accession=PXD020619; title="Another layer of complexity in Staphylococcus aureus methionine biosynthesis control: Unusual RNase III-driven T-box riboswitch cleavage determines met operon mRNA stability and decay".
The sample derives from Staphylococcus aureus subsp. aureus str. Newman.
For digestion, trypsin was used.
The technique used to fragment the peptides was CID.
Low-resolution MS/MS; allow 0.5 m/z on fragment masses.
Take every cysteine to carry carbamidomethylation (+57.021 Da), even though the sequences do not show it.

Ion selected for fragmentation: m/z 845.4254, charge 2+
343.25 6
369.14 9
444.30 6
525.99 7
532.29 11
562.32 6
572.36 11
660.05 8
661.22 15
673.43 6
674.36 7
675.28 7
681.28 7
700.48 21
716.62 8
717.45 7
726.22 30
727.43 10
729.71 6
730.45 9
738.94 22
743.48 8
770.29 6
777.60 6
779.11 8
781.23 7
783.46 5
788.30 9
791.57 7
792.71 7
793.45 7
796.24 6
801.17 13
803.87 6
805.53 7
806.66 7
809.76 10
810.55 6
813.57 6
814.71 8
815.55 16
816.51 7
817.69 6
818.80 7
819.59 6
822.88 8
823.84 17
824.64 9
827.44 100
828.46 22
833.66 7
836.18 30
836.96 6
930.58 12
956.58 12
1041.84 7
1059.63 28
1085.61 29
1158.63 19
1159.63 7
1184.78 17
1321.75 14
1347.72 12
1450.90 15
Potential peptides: {"[Delta:H(2)C(2)]-NVEYVEDDKQGVLR": 0.70, "something else": 0.30}
Measured neutral mass: 1688.836 Da
Peak labels:
b3+: 369.14
y4+: 444.30
b4+: 532.29
y5+: 572.36
y6+: 700.48
y12++: 726.22
b6-NH3+: 743.48
y7+: 815.55
y7+ isotope: 816.51
y8+: 930.58
y9+: 1059.63
y10+: 1158.63
y10+ isotope: 1159.63
y11+: 1321.75
y12+: 1450.90